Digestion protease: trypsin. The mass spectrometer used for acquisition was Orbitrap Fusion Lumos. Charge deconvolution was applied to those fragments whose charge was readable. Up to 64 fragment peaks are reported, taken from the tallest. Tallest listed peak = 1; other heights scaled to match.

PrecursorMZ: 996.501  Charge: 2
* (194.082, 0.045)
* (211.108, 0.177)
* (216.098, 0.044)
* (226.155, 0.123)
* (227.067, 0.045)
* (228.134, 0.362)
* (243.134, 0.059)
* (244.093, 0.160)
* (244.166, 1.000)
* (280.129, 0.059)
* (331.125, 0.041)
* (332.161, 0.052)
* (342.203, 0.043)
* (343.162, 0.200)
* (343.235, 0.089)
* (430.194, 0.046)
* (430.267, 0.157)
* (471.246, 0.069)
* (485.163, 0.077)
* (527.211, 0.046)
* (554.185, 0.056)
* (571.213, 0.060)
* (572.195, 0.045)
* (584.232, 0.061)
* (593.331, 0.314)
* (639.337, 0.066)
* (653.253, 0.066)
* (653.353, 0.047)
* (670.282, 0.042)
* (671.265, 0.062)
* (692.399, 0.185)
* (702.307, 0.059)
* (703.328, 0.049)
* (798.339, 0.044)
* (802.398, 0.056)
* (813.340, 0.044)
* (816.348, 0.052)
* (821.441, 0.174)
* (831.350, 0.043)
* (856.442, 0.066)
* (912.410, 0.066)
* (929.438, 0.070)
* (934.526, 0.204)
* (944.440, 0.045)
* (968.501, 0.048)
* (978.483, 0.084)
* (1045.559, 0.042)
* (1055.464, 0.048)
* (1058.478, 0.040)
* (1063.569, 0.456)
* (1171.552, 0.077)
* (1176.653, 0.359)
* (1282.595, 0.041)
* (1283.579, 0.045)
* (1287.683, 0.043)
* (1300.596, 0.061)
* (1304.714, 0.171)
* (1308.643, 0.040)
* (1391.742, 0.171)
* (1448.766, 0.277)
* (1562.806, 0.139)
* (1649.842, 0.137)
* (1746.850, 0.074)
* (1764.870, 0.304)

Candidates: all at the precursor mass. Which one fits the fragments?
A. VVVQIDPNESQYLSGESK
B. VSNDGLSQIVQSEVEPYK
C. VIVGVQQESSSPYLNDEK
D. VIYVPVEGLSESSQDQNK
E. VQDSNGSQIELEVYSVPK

VQDSNGSQIELEVYSVPK, candidate E. Number of matched b and y ions: 0 for A, 0 for B, 0 for C, 0 for D and 23 for E.

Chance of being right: 99%
Ions assigned: 244.166 y2, 343.235 y3, 430.267 y4, 593.331 y5, 692.399 y6, 821.441 y7, 934.526 y8, 1063.569 y9, 1176.653 y10, 1304.714 y11, 1391.742 y12, 1448.766 y13, 1562.806 y14, 1649.842 y15, 1764.870 y16, 228.134 b2, 343.162 b3, 430.194 b4, 816.348 b8, 929.438 b9, 1058.478 b10, 1171.552 b11, 1300.596 b12, 226.155 y2-H2O, 1045.559 y9-H2O, 1287.683 y11-NH3, 1746.850 y16-H2O, 211.108 b2-NH3, 527.211 b5-NH3, 584.232 b6-NH3, 670.282 b7-H2O, 671.265 b7-NH3, 798.339 b8-H2O, 912.410 b9-NH3, 1282.595 b12-H2O, 1283.579 b12-NH3, 216.098 internal SQ, 243.134 internal IE, 244.093 internal QD, 331.125 internal QDS, 342.203 internal LEV, 471.246 internal ELEV